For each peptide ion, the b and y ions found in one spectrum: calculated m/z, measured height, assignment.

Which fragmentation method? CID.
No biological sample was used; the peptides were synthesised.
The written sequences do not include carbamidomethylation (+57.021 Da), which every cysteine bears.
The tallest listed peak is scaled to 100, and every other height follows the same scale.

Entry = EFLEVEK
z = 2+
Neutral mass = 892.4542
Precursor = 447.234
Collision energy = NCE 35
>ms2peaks
147.113=12 y(1);
276.155=41 y(2);
277.118=3 b(2);
309.179=6 y(5)²⁺;
375.224=100 y(3);
504.266=71 y(4);
519.245=1 b(4);
617.350=20 y(5);
618.313=4 b(5);
747.356=4 b(6)
$$$$

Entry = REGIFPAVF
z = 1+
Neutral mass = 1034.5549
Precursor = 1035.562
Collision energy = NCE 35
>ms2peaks
343.172=2 b(3);
433.245=6 y(4);
456.257=7 b(4);
580.313=3 y(5);
603.325=20 b(5);
693.397=1 y(6);
700.378=3 b(6);
771.415=29 b(7);
870.483=100 b(8)
$$$$

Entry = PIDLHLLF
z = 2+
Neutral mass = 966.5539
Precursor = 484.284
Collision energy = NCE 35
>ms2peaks
166.086=18 y(1);
211.144=13 b(2);
279.170=36 y(2);
288.661=10 b(5)²⁺;
326.171=5 b(3);
345.203=85 b(6)²⁺;
392.254=10 y(3);
401.745=100 b(7)²⁺;
439.255=10 b(4);
576.314=13 b(5);
642.397=3 y(5);
689.398=54 b(6);
757.424=33 y(6);
802.482=21 b(7)
$$$$

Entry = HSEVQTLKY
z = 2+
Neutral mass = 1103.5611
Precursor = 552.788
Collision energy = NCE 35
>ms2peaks
182.081=5 y(1);
225.098=10 b(2);
310.176=24 y(2);
341.661=2 b(6)²⁺;
354.141=4 b(3);
398.203=1 b(7)²⁺;
423.260=6 y(3);
440.742=1 y(7)²⁺;
453.209=16 b(4);
462.251=20 b(8)²⁺;
524.308=8 y(4);
581.268=11 b(5);
652.366=4 y(5);
682.315=17 b(6);
751.435=9 y(6);
795.400=100 b(7);
880.477=15 y(7);
923.495=11 b(8);
967.509=27 y(8)
$$$$

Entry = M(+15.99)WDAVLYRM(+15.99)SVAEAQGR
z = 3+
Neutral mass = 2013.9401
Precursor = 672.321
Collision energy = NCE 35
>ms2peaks
216.122=2 y(4)²⁺;
316.162=8 y(6)²⁺;
334.122=10 b(2);
360.199=6 y(3);
365.696=2 y(7)²⁺;
409.212=3 y(8)²⁺;
431.236=16 y(4);
449.149=13 b(3);
482.729=11 y(9)²⁺;
520.186=14 b(4);
526.255=13 b(8)²⁺;
560.279=25 y(5);
599.773=11 b(9)²⁺;
619.254=32 b(5);
631.316=71 y(6);
642.312=56 y(11)²⁺;
643.289=29 b(10)²⁺;
692.823=25 b(11)²⁺;
698.854=68 y(12)²⁺;
728.342=17 b(12)²⁺;
730.384=13 y(7);
732.339=17 b(6);
748.388=62 y(13)²⁺;
783.906=48 y(14)²⁺;
792.863=8 b(13)²⁺;
817.416=13 y(8);
828.381=14 b(14)²⁺;
841.420=100 y(15)²⁺;
892.411=10 b(15)²⁺;
895.402=10 b(7);
920.921=6 b(16)²⁺;
934.460=17 y(16)²⁺;
964.452=6 y(9);
1051.503=3 b(8);
1198.538=3 b(9)
$$$$

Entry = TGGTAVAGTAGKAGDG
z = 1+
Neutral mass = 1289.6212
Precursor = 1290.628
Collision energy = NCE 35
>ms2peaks
447.220=2 y(5);
504.241=5 y(6);
558.288=2 b(7);
575.278=6 y(7);
676.326=5 y(8);
716.357=3 b(9);
733.348=19 y(9);
787.394=5 b(10);
804.385=30 y(10);
844.416=2 b(11);
903.453=6 y(11);
972.511=13 b(12);
974.490=4 y(12);
1043.548=52 b(13);
1075.538=4 y(13);
1100.569=12 b(14);
1132.559=10 y(14);
1215.596=100 b(15)
$$$$

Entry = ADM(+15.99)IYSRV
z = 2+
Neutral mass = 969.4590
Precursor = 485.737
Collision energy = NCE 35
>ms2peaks
187.071=3 b(2);
262.645=3 y(4)²⁺;
274.187=10 y(2);
334.107=35 b(3);
361.219=44 y(3);
392.705=53 y(6)²⁺;
427.197=89 b(7)²⁺;
447.191=23 b(4);
450.218=11 y(7)²⁺;
524.283=100 y(4);
610.254=13 b(5);
637.367=45 y(5);
697.286=5 b(6);
784.402=7 y(6);
853.387=9 b(7)
$$$$